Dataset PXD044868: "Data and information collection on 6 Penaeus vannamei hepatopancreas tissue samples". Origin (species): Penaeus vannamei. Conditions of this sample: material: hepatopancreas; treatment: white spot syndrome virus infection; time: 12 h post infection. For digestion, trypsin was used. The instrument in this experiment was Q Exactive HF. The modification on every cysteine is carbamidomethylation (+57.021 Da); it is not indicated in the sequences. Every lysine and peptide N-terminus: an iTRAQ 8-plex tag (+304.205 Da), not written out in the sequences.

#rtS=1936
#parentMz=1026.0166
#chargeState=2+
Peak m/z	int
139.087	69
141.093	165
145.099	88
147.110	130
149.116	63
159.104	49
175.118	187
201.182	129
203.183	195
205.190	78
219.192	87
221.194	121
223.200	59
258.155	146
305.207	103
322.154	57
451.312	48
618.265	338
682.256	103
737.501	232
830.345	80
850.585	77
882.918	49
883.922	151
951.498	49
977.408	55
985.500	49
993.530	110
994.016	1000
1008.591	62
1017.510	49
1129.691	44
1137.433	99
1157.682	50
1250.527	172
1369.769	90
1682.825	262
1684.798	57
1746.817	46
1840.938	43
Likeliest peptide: KLCFPDCAEM[Oxidation]R
Posterior probability: 0.99
Modified residues: oxidation on M10
Mass error: -3.6 ppm
Matched intensity: 45%
Bond coverage: 6 of 10
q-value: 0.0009
Precursor neutral mass: 2050.019 Da
Specificity: one end was not made by the enzyme
Identified fragments:
175.12  y1
322.15  y2
682.26  y5
737.50  b1
850.59  b2
1157.68  b4
1369.77  b6
258.16  y2-CH4SO
977.41  y8-CH4SO
1137.43  y9-CH4SO
1129.69  a4
994.02  p-CH4SO++
1017.51  p-NH3++
305.21  cleaved tag